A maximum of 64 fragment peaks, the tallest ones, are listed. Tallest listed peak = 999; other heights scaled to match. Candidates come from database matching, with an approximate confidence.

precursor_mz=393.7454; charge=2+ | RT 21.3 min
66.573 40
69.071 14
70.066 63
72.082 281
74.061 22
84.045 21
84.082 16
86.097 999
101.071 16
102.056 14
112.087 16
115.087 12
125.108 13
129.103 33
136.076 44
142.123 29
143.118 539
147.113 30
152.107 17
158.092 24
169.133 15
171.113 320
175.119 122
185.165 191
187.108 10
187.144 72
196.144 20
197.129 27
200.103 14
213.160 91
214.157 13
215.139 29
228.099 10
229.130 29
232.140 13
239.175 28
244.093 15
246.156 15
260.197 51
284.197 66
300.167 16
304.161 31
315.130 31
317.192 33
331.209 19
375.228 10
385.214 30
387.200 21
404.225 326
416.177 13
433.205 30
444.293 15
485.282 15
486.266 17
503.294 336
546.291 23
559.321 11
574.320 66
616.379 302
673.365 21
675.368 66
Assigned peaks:
175.119 → y1
246.156 → y2
317.192 → y3
404.225 → y4
503.294 → y5
616.379 → y6
171.113 → b2
284.197 → b3
158.092 → y1-NH3
229.130 → y2-NH3
300.167 → y3-NH3
387.200 → y4-NH3
485.282 → y5-H2O
486.266 → y5-NH3
143.118 → a2
185.165 → int(VI-CO)
187.108 → int(VS)
213.160 → int(VI)
72.082 → Imm-V
86.097 → Imm-L/I
112.087 → Imm-R-NH3
Hits:
- AVIVSAAR (99%)
PTMs: none
Elemental formula: C34H63N11O10
Theoretical neutral mass: 785.4759 Da
Share of listed intensity explained: 78%
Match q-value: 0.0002
Residues the ladder does not order: A1-V2

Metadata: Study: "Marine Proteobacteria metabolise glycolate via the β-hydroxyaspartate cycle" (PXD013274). The origin of the sample is Paracoccus denitrificans PD1222. Recorded for this sample: strain: PD1222; material: cells; time: mid-exponential phase; extract: SDS lysate, tryptic peptides (SP3). enzyme=trypsin. Mass spectrometer: Q Exactive.